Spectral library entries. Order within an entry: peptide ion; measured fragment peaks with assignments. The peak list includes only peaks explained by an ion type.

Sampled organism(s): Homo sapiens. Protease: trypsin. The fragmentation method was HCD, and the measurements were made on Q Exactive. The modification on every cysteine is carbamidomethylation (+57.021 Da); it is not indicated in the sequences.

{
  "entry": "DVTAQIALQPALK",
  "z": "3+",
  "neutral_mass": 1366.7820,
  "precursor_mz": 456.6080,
  "mz": [101.072, 129.104, 130.088, 147.115, 187.110, 215.106, 260.202, 282.188, 301.156, 313.192, 316.156, 369.187, 428.294, 515.255, 539.322, 556.348, 628.341, 669.431, 740.474],
  "intensity": [444, 353, 171, 321, 1000, 238, 217, 118, 274, 102, 107, 156, 772, 119, 207, 135, 99, 327, 347],
  "annotation": ["imm Q", "y1-H2O", "y1-NH3", "y1", "a2", "b2", "y2", "int PAL", "int TAQ", "int AQI", "b3", "b4-H2O", "y4", "b5", "y5-NH3", "y5", "b6", "y6", "y7"]
}
P(correct): 99%

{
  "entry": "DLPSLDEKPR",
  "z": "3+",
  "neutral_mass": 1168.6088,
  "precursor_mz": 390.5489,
  "mz": [84.045, 84.082, 86.097, 88.041, 102.056, 157.098, 175.121, 185.095, 201.126, 229.122, 254.162, 256.157, 265.163, 272.178, 314.512, 379.216, 400.268, 413.208, 422.735, 471.262, 529.313, 644.340, 757.437, 844.462],
  "intensity": [93, 142, 1000, 107, 75, 100, 182, 128, 872, 88, 79, 92, 59, 119, 76, 41, 54, 88, 115, 355, 102, 121, 124, 216],
  "annotation": ["imm E-H2O", "imm K-NH3", "imm L/I", "a1", "imm E", "int PS-CO", "y1", "int PS", "a2", "b2", "y2-H2O", "y4-H2O^2", "y4^2", "y2", "y8^3", "y6^2", "y3", "b4", "y7^2", "y8^2", "y4", "y5", "y6", "y7"]
}
P(correct): 99%